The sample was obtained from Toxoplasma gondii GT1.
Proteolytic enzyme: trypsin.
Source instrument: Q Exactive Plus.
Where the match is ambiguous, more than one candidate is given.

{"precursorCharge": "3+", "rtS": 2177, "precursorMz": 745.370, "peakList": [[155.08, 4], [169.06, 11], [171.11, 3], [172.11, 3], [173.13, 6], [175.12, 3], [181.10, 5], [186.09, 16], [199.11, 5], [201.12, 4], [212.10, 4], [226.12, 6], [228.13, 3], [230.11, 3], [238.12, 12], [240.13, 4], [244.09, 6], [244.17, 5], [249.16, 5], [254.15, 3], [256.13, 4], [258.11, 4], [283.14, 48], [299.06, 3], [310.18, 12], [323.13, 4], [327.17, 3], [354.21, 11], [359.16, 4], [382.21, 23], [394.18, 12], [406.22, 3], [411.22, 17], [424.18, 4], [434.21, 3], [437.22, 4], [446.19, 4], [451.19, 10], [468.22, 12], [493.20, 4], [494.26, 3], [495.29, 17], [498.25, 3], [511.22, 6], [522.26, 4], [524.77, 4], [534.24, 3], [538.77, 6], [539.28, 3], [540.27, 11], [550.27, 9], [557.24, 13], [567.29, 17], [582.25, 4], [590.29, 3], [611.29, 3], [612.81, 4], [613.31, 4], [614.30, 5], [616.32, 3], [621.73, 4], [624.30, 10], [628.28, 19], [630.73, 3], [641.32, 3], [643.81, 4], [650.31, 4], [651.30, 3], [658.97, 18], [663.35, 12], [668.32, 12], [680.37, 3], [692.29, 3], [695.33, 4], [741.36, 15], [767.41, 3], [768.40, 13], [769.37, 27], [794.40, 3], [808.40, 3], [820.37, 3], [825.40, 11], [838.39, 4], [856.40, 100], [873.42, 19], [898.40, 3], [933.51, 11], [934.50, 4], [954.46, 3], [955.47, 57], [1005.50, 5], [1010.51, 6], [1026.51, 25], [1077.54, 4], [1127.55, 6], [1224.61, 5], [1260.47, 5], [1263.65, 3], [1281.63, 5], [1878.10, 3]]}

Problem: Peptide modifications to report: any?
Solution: No modifications to list.

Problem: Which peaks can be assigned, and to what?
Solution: 155.08 int PG; 169.06 b2-NH3+; 171.11 int AV; 173.13 int LS-CO; 181.10 int PT-H2O; 186.09 b2+; 199.11 int PT; 201.12 int LS; 212.10 int NP; 228.13 int QV; 230.11 int TQ; 238.12 int GPT-H2O; 244.09 int GEG; 256.13 int GPT; 258.11 int QE; 283.14 b3+; 310.18 y2+; 323.13 b4-NH3+; 327.17 int GPTA; 359.16 int TQE; 382.21 int PGQV; 411.22 y3+; 446.19 int STQE; 451.19 b5-NH3+; 468.22 b5+; 495.29 int PGQVL; 522.26 y4-H2O+; 540.27 y4+; 550.27 b6-NH3+; 567.29 b6+; 612.81 y11++; 613.31 y11++ 13C; 641.32 y12++; 650.31 y5-H2O+; 651.30 y5-NH3+; 663.35 b7-NH3+; 668.32 y5+; 680.37 b7+; 767.41 b8+; 769.37 y6+; 825.40 y16-H2O++; 838.39 y7-H2O+; 856.40 y7+; 955.47 y8+; 1026.51 y9+; 1127.55 y10+; 1224.61 y11+; 1281.63 y12+

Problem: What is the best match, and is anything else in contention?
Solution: ANPGQVLSGEGPTAVSTQETYK, very high, 99%

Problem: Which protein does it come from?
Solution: holo-[acyl-carrier-protein] synthase (TGGT1_214440, A0A125YH67), residues 284 to 305.